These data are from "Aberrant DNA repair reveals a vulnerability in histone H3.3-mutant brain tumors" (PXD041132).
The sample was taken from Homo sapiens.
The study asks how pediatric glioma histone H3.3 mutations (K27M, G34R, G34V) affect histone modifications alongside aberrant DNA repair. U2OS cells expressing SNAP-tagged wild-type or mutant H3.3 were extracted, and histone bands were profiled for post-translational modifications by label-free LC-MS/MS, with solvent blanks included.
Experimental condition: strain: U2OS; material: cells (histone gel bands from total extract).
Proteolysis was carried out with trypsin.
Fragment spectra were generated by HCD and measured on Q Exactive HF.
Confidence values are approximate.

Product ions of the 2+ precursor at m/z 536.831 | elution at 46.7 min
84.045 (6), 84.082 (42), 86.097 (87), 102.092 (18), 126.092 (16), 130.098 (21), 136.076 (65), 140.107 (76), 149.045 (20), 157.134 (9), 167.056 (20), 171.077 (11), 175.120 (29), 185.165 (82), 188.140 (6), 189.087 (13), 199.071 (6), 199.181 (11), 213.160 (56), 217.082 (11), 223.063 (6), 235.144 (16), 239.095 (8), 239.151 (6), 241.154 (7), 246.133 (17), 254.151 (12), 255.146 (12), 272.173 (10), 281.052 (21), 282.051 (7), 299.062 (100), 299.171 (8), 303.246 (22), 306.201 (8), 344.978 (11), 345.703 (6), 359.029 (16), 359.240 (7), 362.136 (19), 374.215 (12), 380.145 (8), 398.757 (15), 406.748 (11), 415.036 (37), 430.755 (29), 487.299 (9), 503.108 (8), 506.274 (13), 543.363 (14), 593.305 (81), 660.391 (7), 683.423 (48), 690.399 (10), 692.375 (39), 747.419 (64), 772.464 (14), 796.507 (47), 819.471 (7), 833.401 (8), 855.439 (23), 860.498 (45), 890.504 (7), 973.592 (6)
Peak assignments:
86.10 → imm. L/I
175.12 → y1+
185.17 → a2+
213.16 → b2+
345.70 → y4++
359.24 → y2+
374.22 → y5++
398.76 → y6-CH4SO++
430.76 → y6++
487.30 → y7++
543.36 → y3+
683.42 → y5-CH4SO+
690.40 → y4+
747.42 → y5+
796.51 → y6-CH4SO+
860.50 → y6+
973.59 → y7+
First choice: VLLGM[Oxidation]K[Propionyl]K[Propionyl]R (prob. 0.90)
Calculated mass: 1071.6474 Da
Explained intensity: 38%
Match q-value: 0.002
From protein: Oxidized purine nucleoside triphosphate hydrolase (NUDT1, P36639)
Protein positions: 18-25
Residues whose order the peaks leave open: none